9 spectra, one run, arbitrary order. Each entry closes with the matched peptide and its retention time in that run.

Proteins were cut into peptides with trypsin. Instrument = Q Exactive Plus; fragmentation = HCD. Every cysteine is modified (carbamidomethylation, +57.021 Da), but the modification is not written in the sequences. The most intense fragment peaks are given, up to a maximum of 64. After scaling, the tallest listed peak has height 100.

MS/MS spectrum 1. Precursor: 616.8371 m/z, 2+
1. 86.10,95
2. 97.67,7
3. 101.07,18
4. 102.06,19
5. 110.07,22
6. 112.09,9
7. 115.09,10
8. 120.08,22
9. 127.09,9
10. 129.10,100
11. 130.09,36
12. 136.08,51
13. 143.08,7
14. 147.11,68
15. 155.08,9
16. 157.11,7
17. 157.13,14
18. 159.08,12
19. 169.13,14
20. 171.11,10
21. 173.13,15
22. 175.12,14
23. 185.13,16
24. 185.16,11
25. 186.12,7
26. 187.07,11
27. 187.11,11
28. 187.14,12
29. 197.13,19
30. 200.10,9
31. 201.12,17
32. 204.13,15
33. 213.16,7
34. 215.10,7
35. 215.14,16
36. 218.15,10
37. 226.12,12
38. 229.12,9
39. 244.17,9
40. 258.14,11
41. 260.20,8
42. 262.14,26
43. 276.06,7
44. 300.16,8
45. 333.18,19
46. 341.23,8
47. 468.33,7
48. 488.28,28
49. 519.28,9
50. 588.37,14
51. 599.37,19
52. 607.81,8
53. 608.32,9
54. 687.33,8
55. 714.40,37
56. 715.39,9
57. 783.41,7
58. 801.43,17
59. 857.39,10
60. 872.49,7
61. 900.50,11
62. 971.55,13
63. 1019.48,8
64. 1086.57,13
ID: RVLVMDSVADK
ID confidence: 0.99
Other possibilities: none found
Fragment ions: 147.11 [y1], 262.14 [y2], 333.18 [y3], 519.28 [y5], 468.33 [b4], 599.37 [b5], 714.40 [b6], 801.43 [b7], 900.50 [b8], 971.55 [b9], 1086.57 [b10], 129.10 [y1-H2O], 130.09 [y1-NH3], 783.41 [b7-H2O], 608.32 [precursor-NH3++], 258.14 [SVA internal], 86.10 [immonium L/I], 112.09 [immonium R-NH3]
Recorded at 45.0 min

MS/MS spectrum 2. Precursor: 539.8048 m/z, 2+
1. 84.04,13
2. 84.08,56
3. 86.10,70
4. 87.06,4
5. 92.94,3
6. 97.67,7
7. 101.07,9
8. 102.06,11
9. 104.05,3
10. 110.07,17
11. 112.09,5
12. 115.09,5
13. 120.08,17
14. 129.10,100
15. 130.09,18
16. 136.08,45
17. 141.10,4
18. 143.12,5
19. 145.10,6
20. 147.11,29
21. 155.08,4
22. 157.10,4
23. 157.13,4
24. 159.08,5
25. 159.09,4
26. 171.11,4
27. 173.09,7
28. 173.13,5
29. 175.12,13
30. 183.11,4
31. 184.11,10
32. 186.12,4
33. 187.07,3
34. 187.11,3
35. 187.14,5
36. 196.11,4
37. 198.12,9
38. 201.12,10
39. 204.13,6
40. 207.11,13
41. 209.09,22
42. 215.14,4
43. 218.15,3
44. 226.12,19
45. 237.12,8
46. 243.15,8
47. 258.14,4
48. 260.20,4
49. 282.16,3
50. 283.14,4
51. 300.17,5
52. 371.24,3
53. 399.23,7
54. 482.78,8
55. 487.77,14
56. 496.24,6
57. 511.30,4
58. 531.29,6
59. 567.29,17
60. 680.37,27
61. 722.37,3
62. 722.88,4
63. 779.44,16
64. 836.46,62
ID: NKGVIASFSR
ID confidence: 0.99
Other possibilities: none found
Fragment ions: 175.12 [y1], 496.24 [y4], 567.29 [y5], 680.37 [y6], 779.44 [y7], 836.46 [y8], 482.78 [y9++], 243.15 [b2], 300.17 [b3], 399.23 [b4], 226.12 [b2-NH3], 282.16 [b3-H2O], 283.14 [b3-NH3], 87.06 [a1], 371.24 [a4], 531.29 [precursor-NH3++], 84.08 [immonium K-NH3], 86.10 [immonium L/I], 112.09 [immonium R-NH3], 120.08 [immonium F]
Recorded at 40.1 min

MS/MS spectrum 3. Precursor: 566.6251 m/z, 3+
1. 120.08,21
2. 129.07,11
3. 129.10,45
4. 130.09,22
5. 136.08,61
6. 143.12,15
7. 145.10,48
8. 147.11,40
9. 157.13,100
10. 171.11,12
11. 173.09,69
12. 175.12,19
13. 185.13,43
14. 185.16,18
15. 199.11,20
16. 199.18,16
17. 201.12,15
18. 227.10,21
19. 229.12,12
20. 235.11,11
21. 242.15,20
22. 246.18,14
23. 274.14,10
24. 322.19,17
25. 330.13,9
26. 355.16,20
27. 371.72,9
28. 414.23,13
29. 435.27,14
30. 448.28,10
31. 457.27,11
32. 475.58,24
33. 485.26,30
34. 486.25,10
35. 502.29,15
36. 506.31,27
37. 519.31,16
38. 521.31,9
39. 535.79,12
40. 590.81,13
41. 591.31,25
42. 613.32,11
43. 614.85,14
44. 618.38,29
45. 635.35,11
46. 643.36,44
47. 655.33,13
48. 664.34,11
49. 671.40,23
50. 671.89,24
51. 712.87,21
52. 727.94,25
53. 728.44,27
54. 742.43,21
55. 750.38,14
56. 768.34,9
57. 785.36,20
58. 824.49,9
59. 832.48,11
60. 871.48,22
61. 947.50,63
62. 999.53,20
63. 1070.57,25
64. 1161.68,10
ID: TATPEQAQEVHAFIR
ID confidence: 0.99
Other possibilities: none found
Fragment ions: 175.12 [y1], 435.27 [y3], 506.31 [y4], 643.36 [y5], 322.19 [y5++], 742.43 [y6], 371.72 [y6++], 871.48 [y7], 999.53 [y8], 1070.57 [y9], 535.79 [y9++], 664.34 [y11++], 712.87 [y12++], 475.58 [y12+++], 173.09 [b2], 274.14 [b3], 590.81 [y10-H2O++], 591.31 [y10-NH3++], 145.10 [a2], 355.16 [PEQ internal], 120.08 [immonium F]
Recorded at 64.3 min

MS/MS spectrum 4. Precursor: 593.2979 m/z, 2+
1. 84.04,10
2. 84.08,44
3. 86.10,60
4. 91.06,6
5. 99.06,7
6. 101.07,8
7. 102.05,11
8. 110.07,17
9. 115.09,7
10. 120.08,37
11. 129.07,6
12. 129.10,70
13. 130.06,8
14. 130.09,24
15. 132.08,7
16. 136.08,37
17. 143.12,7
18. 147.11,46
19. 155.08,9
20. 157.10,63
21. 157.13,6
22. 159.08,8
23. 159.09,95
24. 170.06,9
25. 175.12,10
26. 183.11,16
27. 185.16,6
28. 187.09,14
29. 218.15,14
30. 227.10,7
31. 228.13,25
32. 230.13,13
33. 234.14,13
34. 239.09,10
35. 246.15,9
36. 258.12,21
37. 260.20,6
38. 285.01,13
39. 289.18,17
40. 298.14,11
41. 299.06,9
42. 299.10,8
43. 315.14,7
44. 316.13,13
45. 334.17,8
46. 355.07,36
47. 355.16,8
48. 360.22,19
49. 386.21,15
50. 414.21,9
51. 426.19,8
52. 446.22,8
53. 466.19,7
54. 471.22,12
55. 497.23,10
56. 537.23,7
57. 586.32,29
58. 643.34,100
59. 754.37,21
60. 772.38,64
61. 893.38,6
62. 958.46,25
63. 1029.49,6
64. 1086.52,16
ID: VGAWEGPEAAAK
ID confidence: 0.99
Other possibilities: none found
Fragment ions: 147.11 [y1], 218.15 [y2], 289.18 [y3], 360.22 [y4], 586.32 [y6], 643.34 [y7], 772.38 [y8], 958.46 [y9], 1029.49 [y10], 1086.52 [y11], 157.10 [b2], 228.13 [b3], 414.21 [b4], 130.09 [y1-NH3], 754.37 [y8-H2O], 471.22 [y9-NH3++], 129.10 [a2], 386.21 [a4], 101.07 [GA-CO internal], 129.07 [GA internal], 155.08 [GP internal], 227.10 [PE internal], 230.13 [AW-CO internal], 258.12 [AW internal], 298.14 [PEA internal], 315.14 [GAW internal], 316.13 [WE internal], 355.16 [GPEA internal], 84.04 [immonium E-H2O], 84.08 [immonium K-NH3], 102.05 [immonium E], 159.09 [immonium W]
Recorded at 47.8 min

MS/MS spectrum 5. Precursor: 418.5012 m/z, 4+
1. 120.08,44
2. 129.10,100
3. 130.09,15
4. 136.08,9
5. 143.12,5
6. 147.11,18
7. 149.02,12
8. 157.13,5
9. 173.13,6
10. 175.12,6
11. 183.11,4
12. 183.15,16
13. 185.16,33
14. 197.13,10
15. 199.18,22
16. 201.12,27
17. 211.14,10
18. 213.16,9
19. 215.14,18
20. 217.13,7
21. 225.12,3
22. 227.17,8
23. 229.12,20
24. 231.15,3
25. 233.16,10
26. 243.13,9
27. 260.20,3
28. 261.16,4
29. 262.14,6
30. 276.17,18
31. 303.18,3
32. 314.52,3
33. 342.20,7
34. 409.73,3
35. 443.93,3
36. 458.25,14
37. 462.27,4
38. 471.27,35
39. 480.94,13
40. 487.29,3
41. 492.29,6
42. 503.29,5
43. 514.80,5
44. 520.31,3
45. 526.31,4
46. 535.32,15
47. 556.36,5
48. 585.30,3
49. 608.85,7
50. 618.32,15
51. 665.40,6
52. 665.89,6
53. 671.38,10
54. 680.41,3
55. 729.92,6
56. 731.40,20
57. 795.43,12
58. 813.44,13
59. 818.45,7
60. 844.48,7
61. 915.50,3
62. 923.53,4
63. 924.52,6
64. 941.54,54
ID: IVELFKPLIAREDK
ID confidence: 0.99
Other possibilities: none found
Fragment ions: 147.11 [y1], 262.14 [y2], 618.32 [y5], 731.40 [y6], 844.48 [y7], 941.54 [y8], 471.27 [y8++], 314.52 [y8+++], 535.32 [y9++], 608.85 [y10++], 665.40 [y11++], 443.93 [y11+++], 729.92 [y12++], 213.16 [b2], 342.20 [b3], 129.10 [y1-H2O], 130.09 [y1-NH3], 923.53 [y8-H2O], 462.27 [y8-H2O++], 526.31 [y9-H2O++], 185.16 [a2], 183.15 [PL-CO internal], 199.18 [LI-CO internal], 201.12 [VE-CO internal], 211.14 [PL internal], 215.14 [EL-CO internal], 225.12 [EL-H2O internal], 227.17 [LI internal], 229.12 [VE internal], 233.16 [LF-CO internal], 243.13 [EL internal], 261.16 [LF internal], 276.17 [FK internal], 680.41 [PLIARE internal], 120.08 [immonium F]
Recorded at 92.5 min

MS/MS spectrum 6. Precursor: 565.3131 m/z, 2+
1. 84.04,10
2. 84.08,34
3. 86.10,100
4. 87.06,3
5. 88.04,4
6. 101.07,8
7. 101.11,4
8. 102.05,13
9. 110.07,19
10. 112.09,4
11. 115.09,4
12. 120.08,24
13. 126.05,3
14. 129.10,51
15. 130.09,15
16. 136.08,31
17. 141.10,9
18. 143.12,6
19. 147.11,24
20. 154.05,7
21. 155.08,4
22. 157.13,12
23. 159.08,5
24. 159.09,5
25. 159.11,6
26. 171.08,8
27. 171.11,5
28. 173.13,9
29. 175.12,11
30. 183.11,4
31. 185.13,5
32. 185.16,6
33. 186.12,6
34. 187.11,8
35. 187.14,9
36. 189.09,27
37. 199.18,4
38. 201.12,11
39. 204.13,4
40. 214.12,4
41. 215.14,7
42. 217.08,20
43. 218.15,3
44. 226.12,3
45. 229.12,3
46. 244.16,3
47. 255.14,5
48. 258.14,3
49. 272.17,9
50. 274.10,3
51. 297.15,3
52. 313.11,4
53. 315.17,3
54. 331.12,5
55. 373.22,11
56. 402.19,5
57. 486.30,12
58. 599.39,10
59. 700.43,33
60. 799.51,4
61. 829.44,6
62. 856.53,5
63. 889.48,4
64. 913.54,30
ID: SEGGVTLITPR
ID confidence: 0.99
Other possibilities: none found
Fragment ions: 175.12 [y1], 272.17 [y2], 373.22 [y3], 486.30 [y4], 599.39 [y5], 700.43 [y6], 799.51 [y7], 856.53 [y8], 913.54 [y9], 217.08 [b2], 274.10 [b3], 331.12 [b4], 255.14 [y2-NH3], 313.11 [b4-H2O], 189.09 [a2], 173.13 [VT-CO internal], 183.11 [VT-H2O internal], 187.14 [TL-CO internal], 201.12 [VT internal], 214.12 [GGV internal], 215.14 [TL internal], 258.14 [GVT internal], 315.17 [GGVT internal], 84.04 [immonium E-H2O], 86.10 [immonium L/I], 102.05 [immonium E], 112.09 [immonium R-NH3]
Recorded at 61.8 min

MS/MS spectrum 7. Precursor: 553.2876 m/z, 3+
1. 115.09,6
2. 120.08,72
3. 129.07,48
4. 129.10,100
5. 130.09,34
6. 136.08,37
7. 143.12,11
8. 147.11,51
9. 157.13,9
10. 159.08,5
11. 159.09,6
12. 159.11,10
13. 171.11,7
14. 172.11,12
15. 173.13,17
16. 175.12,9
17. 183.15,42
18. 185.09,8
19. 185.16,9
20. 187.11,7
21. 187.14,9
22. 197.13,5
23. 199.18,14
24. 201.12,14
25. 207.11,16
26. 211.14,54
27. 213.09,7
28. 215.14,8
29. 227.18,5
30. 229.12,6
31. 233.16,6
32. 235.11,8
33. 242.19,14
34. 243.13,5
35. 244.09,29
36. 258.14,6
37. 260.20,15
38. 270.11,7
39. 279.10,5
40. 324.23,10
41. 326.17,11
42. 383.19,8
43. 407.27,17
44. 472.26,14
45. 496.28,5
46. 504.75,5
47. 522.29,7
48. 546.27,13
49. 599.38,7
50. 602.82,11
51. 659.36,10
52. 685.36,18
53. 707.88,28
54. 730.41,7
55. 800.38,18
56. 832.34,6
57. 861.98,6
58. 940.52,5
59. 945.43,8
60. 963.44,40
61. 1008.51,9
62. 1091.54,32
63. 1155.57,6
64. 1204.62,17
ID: AGDPLIKYDYDFLK
ID confidence: 0.99
Other possibilities: none found
Fragment ions: 147.11 [y1], 260.20 [y2], 407.27 [y3], 522.29 [y4], 800.38 [y6], 963.44 [y7], 1091.54 [y8], 546.27 [y8++], 1204.62 [y9], 602.82 [y9++], 659.36 [y10++], 707.88 [y11++], 472.26 [y11+++], 129.07 [b2], 244.09 [b3], 129.10 [y1-H2O], 130.09 [y1-NH3], 242.19 [y2-H2O], 945.43 [y7-H2O], 183.15 [PL-CO internal], 185.09 [DP-CO internal], 199.18 [LI-CO internal], 211.14 [PL internal], 213.09 [DP internal], 227.18 [LI internal], 270.11 [GDP internal], 279.10 [YD internal], 324.23 [PLI internal], 326.17 [DPL internal], 383.19 [GDPL internal], 730.41 [PLIKYD internal], 120.08 [immonium F], 136.08 [immonium Y]
Recorded at 99.1 min

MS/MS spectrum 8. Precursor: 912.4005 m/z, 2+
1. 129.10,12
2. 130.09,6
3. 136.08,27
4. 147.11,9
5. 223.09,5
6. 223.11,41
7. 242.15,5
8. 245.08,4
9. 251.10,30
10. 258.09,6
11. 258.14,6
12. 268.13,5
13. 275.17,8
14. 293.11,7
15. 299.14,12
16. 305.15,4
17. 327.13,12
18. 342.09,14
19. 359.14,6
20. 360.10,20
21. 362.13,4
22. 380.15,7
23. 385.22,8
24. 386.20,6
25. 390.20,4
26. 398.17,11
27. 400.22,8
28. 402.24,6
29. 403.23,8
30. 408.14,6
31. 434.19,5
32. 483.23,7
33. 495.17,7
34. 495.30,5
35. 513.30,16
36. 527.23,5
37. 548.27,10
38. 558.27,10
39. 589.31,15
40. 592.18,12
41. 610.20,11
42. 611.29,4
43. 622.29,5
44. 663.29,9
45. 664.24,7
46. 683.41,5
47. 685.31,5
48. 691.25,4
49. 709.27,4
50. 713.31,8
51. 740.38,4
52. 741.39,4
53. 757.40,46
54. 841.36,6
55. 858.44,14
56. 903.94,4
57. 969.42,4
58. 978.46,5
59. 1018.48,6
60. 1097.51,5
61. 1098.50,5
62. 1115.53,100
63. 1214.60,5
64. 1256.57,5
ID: SYEDDVPCTPAWQQK
ID confidence: 0.99
Other possibilities: none found
Fragment ions: 147.11 [y1], 275.17 [y2], 403.23 [y3], 589.31 [y4], 757.40 [y6], 858.44 [y7], 1018.48 [y8], 1115.53 [y9], 558.27 [y9++], 1214.60 [y10], 251.10 [b2], 380.15 [b3], 495.17 [b4], 610.20 [b5], 709.27 [b6], 129.10 [y1-H2O], 130.09 [y1-NH3], 258.14 [y2-NH3], 385.22 [y3-H2O], 386.20 [y3-NH3], 740.38 [y6-NH3], 1097.51 [y9-H2O], 1098.50 [y9-NH3], 362.13 [b3-H2O], 592.18 [b5-H2O], 691.25 [b6-H2O], 223.11 [a2], 245.08 [ED internal], 258.09 [PC internal], 293.11 [YE internal], 342.09 [EDD-H2O internal], 359.14 [PCT internal], 360.10 [EDD internal], 408.14 [YED internal], 483.23 [PAWQ internal], 527.23 [PCTPA internal], 611.29 [PAWQQ internal], 713.31 [PCTPAW internal], 136.08 [immonium Y]
Recorded at 70.2 min

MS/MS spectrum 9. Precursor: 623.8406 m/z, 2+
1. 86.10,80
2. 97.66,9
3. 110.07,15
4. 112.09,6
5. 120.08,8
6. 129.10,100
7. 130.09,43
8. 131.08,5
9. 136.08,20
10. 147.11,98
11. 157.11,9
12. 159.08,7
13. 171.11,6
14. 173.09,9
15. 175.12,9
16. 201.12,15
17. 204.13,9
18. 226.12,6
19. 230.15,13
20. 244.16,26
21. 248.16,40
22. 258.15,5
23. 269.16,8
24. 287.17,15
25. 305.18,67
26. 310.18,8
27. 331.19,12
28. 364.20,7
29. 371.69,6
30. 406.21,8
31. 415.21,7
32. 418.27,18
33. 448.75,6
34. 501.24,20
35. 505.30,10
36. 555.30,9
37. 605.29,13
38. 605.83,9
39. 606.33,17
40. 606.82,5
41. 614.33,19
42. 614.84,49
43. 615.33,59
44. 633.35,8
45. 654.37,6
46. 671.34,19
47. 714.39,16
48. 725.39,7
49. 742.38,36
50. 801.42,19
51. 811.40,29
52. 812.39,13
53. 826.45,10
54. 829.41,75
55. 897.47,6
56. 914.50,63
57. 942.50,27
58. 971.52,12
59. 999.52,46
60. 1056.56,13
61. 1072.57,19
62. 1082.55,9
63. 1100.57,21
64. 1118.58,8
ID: RTNELGASIGTK
ID confidence: 0.99
Other possibilities: none found
Fragment ions: 147.11 [y1], 248.16 [y2], 305.18 [y3], 418.27 [y4], 505.30 [y5], 633.35 [y7], 501.24 [b4], 614.33 [b5], 671.34 [b6], 742.38 [b7], 371.69 [b7++], 829.41 [b8], 415.21 [b8++], 942.50 [b9], 999.52 [b10], 1100.57 [b11], 129.10 [y1-H2O], 130.09 [y1-NH3], 230.15 [y2-H2O], 287.17 [y3-H2O], 971.52 [y10-H2O], 1072.57 [y11-H2O], 811.40 [b8-H2O], 812.39 [b8-NH3], 406.21 [b8-H2O++], 1082.55 [b11-H2O], 714.39 [a7], 801.42 [a8], 914.50 [a9], 614.84 [precursor-H2O++], 615.33 [precursor-NH3++], 131.08 [AS-CO internal], 159.08 [AS internal], 171.11 [LG internal], 201.12 [SI internal], 258.15 [SIG internal], 86.10 [immonium L/I], 112.09 [immonium R-NH3]
Recorded at 30.6 min